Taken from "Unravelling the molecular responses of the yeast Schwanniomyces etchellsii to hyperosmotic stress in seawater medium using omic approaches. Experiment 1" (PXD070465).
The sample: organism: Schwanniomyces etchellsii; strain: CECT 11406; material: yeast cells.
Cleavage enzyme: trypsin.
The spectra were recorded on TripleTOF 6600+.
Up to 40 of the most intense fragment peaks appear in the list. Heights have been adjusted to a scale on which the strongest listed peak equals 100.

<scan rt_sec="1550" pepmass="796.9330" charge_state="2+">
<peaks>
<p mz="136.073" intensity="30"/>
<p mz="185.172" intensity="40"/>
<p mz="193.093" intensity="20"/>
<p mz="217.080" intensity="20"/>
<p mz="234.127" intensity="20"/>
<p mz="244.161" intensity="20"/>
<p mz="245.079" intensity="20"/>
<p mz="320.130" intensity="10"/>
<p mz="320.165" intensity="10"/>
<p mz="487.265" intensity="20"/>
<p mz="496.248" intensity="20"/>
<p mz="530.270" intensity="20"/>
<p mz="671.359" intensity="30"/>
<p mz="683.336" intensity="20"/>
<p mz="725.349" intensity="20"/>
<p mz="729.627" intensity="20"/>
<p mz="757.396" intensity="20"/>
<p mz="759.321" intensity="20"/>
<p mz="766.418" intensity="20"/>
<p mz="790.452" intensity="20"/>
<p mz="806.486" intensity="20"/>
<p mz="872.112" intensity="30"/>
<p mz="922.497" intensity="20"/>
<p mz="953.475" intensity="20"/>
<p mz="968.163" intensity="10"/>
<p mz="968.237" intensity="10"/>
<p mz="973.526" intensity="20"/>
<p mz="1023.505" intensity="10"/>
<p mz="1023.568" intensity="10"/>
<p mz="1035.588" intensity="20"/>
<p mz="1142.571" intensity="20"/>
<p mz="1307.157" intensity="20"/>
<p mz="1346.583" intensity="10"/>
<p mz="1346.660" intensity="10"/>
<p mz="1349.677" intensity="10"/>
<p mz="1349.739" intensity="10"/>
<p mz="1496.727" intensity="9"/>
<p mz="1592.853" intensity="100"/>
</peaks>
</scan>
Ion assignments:
ion	m/z
y2+	244.16
y7+	922.50
y8+	1035.59
b11+	1349.68
b7-H2O+	766.42
a2+	193.09
immonium Y	136.07
Interpretation: GYHSLILHLEWPK
ID confidence: probable, 90%
Modifications: none | Matched intensity: 18% | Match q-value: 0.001 | Neutral mass: 1591.851 Da